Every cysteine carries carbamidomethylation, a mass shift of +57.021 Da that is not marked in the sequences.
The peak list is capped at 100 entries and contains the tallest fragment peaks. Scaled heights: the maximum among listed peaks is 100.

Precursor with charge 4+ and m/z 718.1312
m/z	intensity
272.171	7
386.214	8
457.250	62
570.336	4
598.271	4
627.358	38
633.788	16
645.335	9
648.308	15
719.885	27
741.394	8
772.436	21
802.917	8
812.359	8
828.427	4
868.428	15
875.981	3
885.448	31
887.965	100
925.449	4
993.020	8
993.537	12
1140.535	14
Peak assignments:
mz,ion
272.17,y2
386.21,y3
457.25,y4
570.34,y5
627.36,y6
741.39,y7
828.43,y8
885.45,y9
648.31,b6
802.92,b15 2+
887.97,b17 2+
993.02,b19 2+
868.43,y9-NH3
Interpretation: GYIAENHGAPLRLPDLGPIGSNGLANPR
Match probability: 0.25
Other candidates: GYIAENHGAPLRIPDLGPIGSNGLANPR - 0.25; GYLAENHGAPLRLPDLGPIGSNGLANPR - 0.25; GYIAENHGAPLRIPDLGPLGSNGLANPR - 0.10
Precursor neutral mass: 2868.496 Da

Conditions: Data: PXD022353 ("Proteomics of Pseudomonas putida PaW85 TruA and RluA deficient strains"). The sample analysed here came from Pseudomonas putida KT2440. The sample: strain: PaW85 (KT2440 isogenic); material: whole cells; genotype: truA deletion; medium: M9 glucose + casamino acids; time: mid-log phase. Digestion of the proteins employed trypsin. Analysis was carried out on LTQ Orbitrap XL.